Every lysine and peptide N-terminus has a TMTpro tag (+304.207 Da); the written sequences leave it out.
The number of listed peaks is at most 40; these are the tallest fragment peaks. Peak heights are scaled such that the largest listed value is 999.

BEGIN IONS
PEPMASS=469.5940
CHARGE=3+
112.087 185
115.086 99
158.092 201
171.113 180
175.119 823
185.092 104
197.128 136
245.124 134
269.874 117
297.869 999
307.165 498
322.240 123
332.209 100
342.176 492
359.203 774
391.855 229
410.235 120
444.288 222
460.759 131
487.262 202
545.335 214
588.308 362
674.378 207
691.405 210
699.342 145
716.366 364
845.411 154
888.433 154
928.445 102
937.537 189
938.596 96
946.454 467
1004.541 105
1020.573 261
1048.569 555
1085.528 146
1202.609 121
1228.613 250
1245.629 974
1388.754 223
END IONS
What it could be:
#1 RTEQTQPSR 0.99
Molecular formula: C51[13C]7H100N18[15N]2O20
Theoretical neutral mass: 1405.7598 Da
Mass error: +0.2 ppm
Intensity explained: 56%
Backbone bonds with an ion: 7 of 8
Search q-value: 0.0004
Stretches of unproven order: P7-S8
Peaks accounted for:
  112.087 immonium R-NH3
  158.092 y1-NH3
  175.119 y1
  185.092 internal PS
  245.124 y2-NH3
  342.176 y3-NH3
  359.203 y3
  410.235 b4²⁺
  460.759 b5²⁺
  487.262 y4
  545.335 b2-NH3
  588.308 y5
  674.378 b3-NH3
  691.405 b3
  699.342 y6-NH3
  716.366 y6
  845.411 y7
  928.445 y8-H2O
  946.454 y8
  1020.573 a6
  1048.569 b6

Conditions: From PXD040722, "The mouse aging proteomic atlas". Sample organism: Mus musculus. Sample details: strain: C57BL/6J; genotype: wild type; mixed in run: ages 6, 15, 24 and 30 months. Proteolytic enzyme: trypsin. Analysis was carried out on Orbitrap Fusion Lumos.